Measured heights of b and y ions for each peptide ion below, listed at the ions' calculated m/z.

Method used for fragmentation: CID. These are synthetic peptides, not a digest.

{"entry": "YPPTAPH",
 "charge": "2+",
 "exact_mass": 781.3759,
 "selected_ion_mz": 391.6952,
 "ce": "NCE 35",
 "msms": [[253.13,2,"y2"],[261.12,60,"b2"],[310.16,33,"y6++"],[324.17,2,"y3"],[358.18,1,"b3"],[425.21,2,"y4"],[522.27,100,"y5"],[619.32,2,"y6"],[627.31,1,"b6"]]}

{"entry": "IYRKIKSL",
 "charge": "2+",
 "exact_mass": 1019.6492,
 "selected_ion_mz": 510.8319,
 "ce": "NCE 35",
 "msms": [[219.13,8,"y2"],[277.15,1,"b2"],[281.18,3,"b4++"],[337.72,2,"b5++"],[347.23,9,"y3"],[372.76,2,"y6++"],[401.77,100,"b6++"],[433.26,5,"b3"],[445.28,34,"b7++"],[454.29,62,"y7++"],[460.31,2,"y4"],[561.35,8,"b4"],[588.41,3,"y5"],[674.43,22,"b5"],[744.51,5,"y6"],[802.53,18,"b6"],[889.56,2,"b7"],[907.57,3,"y7"]]}

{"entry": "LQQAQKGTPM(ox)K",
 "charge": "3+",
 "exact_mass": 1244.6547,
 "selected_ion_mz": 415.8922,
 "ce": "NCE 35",
 "msms": [[242.15,18,"b2"],[339.19,4,"y6++"],[370.21,3,"b3"],[391.20,7,"y3"],[428.24,2,"b8++"],[438.73,9,"y8++"],[441.25,1,"b4"],[492.25,2,"y4"],[502.76,100,"y9++"],[549.27,14,"y5"],[550.28,5,"b10++"],[566.79,19,"y10++"],[569.30,3,"b5"],[677.37,1,"y6"]]}

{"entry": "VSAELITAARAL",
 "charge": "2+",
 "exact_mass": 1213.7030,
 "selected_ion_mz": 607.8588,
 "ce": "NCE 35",
 "msms": [[187.11,2,"b2"],[203.14,9,"y2"],[358.23,2,"y7++"],[359.24,28,"y3"],[387.19,7,"b4"],[430.28,41,"y4"],[479.29,5,"y9++"],[500.27,30,"b5"],[501.31,40,"y5"],[506.79,100,"b10++"],[514.81,9,"y10++"],[542.31,70,"b11++"],[558.32,8,"y11++"],[602.36,26,"y6"],[613.36,7,"b6"],[714.40,12,"b7"],[715.45,38,"y7"],[785.44,23,"b8"],[828.53,14,"y8"],[856.48,17,"b9"],[957.57,3,"y9"],[1012.58,45,"b10"],[1028.61,4,"y10"],[1083.62,10,"b11"]]}

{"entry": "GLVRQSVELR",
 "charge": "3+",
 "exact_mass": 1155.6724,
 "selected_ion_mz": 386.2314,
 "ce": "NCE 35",
 "msms": [[171.11,9,"b2"],[258.66,1,"y4++"],[270.18,1,"b3"],[277.67,2,"b5++"],[288.20,3,"y2"],[321.19,6,"b6++"],[370.72,16,"b7++"],[417.25,30,"y3"],[426.28,2,"b4"],[435.25,4,"b8++"],[444.26,11,"y7++"],[493.79,100,"y8++"],[516.31,4,"y4"],[603.35,2,"y5"],[641.37,3,"b6"]]}

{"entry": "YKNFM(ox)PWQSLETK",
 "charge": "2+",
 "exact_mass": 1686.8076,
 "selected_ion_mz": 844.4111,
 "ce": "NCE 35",
 "msms": [[248.16,4,"y2"],[292.17,8,"b2"],[377.20,3,"y3"],[406.21,6,"b3"],[490.29,4,"y4"],[492.23,1,"b7++"],[553.28,6,"b4"],[568.28,4,"y9++"],[577.32,10,"y5"],[656.31,5,"b10++"],[698.83,6,"y11++"],[700.31,22,"b5"],[705.38,7,"y6"],[762.88,8,"y12++"],[771.36,4,"b12++"],[797.37,4,"b6"],[891.46,4,"y7"],[983.44,5,"b7"],[988.51,100,"y8"],[1111.50,5,"b8"],[1135.55,16,"y9"],[1198.54,2,"b9"],[1282.61,14,"y10"],[1311.62,6,"b10"],[1396.66,26,"y11"],[1440.66,16,"b11"],[1541.71,2,"b12"]]}

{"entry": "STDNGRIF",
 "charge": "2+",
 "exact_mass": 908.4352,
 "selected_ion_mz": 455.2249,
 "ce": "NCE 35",
 "msms": [[166.09,22,"y1"],[189.09,32,"b2"],[279.17,10,"y2"],[304.11,9,"b3"],[361.19,9,"y6++"],[372.69,11,"b7++"],[411.71,13,"y7++"],[418.16,11,"b4"],[435.27,4,"y3"],[492.29,23,"y4"],[606.34,30,"y5"],[631.28,10,"b6"],[721.36,100,"y6"],[744.36,35,"b7"]]}

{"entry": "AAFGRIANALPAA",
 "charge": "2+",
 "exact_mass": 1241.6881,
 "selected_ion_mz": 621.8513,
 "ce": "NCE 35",
 "msms": [[258.14,38,"y3"],[371.23,10,"y4"],[436.74,2,"b9++"],[442.27,1,"y5"],[493.28,6,"b10++"],[541.81,8,"b11++"],[550.81,2,"y11++"],[556.31,7,"y6"],[577.33,13,"b12++"],[687.39,5,"b7"],[740.43,1,"y8"],[801.44,3,"b8"],[872.47,13,"b9"],[985.56,100,"b10"]]}

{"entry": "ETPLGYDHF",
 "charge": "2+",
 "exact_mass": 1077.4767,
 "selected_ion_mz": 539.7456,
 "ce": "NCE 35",
 "msms": [[166.09,12,"y1"],[231.10,5,"b2"],[418.17,28,"y3"],[424.70,100,"y7++"],[441.23,2,"b4"],[457.21,16,"b8++"],[581.24,8,"y4"],[638.26,31,"y5"],[751.34,2,"y6"],[848.39,20,"y7"],[913.41,11,"b8"]]}